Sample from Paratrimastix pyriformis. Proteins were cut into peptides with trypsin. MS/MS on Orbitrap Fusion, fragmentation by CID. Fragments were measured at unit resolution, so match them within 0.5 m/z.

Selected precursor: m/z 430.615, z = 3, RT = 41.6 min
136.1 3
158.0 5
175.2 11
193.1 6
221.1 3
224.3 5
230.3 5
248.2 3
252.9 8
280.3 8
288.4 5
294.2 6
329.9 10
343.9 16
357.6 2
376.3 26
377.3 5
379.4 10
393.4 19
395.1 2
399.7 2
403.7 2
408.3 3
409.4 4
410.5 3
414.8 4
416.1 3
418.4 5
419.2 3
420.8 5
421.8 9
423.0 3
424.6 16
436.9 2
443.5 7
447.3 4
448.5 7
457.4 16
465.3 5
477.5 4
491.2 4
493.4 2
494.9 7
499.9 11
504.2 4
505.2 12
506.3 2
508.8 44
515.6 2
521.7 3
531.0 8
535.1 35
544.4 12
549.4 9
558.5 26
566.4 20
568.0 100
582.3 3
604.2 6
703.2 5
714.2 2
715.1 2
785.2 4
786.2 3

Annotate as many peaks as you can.
| m/z | ion |
|---|---|
| 175.2 | y1 |
| 505.2 | y5 |
| 604.2 | y6 |
| 393.4 | b3(2+) |
| 465.3 | b5(2+) |
| 508.8 | b6(2+) |
| 558.5 | b7(2+) |
| 499.9 | b6-H2O(2+) |
| 549.4 | b7-H2O(2+) |
| 343.9 | b2(2+) or y7-NH3(2+) |
| 424.6 | precursor-H2O(3+) |
| 506.3 | y5 M+1 |

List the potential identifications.
1. [+229.1629]-K[+229.1629]VVSGSVR, 0.99

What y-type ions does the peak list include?
y1, y5 and y6.

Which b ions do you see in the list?
b3, b5, b6 and b7.

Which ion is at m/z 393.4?
Identity of m/z 393.4: b3(2+) - the first 3 residues (KVV), charge 2+.

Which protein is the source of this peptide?
60S ribosomal protein L8-3 (PAPYR_2809, A0ABQ8UP62), residues 649 to 656.